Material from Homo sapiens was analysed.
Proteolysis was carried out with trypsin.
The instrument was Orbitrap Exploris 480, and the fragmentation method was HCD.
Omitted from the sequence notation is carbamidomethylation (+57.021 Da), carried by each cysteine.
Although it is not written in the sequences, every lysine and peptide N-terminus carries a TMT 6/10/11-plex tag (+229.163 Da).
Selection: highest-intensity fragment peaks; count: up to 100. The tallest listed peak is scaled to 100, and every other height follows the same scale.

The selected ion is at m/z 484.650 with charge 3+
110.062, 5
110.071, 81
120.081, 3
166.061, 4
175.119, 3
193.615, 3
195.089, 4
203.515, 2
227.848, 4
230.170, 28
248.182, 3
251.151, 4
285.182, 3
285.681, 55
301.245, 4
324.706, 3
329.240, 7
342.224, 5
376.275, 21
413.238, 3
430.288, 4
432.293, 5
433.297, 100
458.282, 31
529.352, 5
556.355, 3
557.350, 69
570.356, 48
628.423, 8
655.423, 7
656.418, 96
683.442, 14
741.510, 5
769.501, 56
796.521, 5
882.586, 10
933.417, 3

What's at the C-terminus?
Lysine, symbol K.

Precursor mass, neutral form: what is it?
The value is 1450.928 Da, the product of (m/z − 1.00728) and 3.

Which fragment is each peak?
376.275: y1
433.297: y2
570.356: y3
285.681: y3++
683.442: y4
342.224: y4++
796.521: y5
329.240: b1
458.282: b2
557.350: b3
656.418: b4
769.501: b5
882.586: b6
301.245: a1
430.288: a2
529.352: a3
628.423: a4
741.510: a5
195.089: int(HG)
251.151: int(LH)
110.071: Imm-H
230.170: whole tag

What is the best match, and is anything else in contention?
VEVVLLHGK
Posterior probability: 0.99